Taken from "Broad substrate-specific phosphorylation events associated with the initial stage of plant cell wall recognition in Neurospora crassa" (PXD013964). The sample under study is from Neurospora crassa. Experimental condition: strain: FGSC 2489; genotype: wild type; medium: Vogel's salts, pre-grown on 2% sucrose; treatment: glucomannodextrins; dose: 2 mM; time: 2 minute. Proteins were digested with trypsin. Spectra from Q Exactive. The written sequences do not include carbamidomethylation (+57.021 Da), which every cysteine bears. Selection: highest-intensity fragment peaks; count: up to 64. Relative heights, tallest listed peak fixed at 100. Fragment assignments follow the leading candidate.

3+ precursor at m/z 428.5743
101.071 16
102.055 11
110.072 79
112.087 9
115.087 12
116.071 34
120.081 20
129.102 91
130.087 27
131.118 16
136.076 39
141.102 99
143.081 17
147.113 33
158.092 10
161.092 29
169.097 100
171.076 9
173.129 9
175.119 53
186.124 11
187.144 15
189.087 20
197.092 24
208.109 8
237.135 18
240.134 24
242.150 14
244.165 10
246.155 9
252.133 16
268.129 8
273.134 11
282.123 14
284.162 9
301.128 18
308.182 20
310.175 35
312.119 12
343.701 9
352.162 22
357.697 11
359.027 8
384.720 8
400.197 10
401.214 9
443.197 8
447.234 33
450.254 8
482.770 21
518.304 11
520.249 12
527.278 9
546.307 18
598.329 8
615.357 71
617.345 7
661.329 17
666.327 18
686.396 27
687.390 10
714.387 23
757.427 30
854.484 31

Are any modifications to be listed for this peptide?
The answer is no.

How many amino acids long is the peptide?
A total of 12 residues.

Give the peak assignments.
imm. Q 101.071
imm. R-NH3 112.087
y1-NH3 158.092
a2 161.092
b2-H2O 171.076
y1 175.119
b2 189.087
int(PAA) 240.134
b3-H2O 284.162
y5++ 308.182
y6++ 343.701
y9-H2O++ 482.770
y4 518.304
b5 527.278
y5 615.357
y6 686.396
y7 757.427
y8 854.484

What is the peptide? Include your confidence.
STIQPAAPTNKR (0.99)

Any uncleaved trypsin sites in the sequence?
It contains 1, located after K11.

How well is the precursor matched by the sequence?
theoretical_mz=428.5737; error=+1.3 ppm.

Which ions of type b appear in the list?
b2 and b5.